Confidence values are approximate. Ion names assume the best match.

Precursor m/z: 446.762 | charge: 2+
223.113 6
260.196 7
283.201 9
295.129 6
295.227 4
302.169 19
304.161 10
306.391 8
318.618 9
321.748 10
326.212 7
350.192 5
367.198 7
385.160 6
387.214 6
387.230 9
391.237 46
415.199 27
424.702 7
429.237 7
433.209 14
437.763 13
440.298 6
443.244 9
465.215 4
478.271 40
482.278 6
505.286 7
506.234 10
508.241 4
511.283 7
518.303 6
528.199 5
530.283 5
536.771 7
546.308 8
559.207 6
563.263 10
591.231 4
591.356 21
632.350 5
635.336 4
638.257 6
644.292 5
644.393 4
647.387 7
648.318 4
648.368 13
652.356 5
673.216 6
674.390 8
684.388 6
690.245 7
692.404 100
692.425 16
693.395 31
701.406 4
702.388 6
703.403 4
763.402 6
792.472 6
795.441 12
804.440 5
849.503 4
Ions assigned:
mz,ion
260.196,y(2)
302.169,b(3)
387.230,y(7)-18(2+)
391.237,y(3)
433.209,internal-TLSM
437.763,p-18(2+)
478.271,y(4)
591.356,y(5)
674.390,y(6)-18
692.404,y(6)
Leading candidate: TVTLSMLK, 0.99
Chemical formula: C39H73N9O12S; Matched intensity: 41%; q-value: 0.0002; Source protein: Flagellar hook protein FlgE (flgE, P35806); Species: Caulobacter vibrioides; Precursor neutral mass: 891.509 Da; Residues whose order the peaks leave open: T1-V2, L7-K8

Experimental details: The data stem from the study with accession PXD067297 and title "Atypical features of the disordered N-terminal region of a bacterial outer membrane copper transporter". The sample was taken from Caulobacter vibrioides NA1000. Experimental condition: strain: NA1000; medium: PYE. Protein cleavage by trypsin. Mass spectrometer: timsTOF Pro.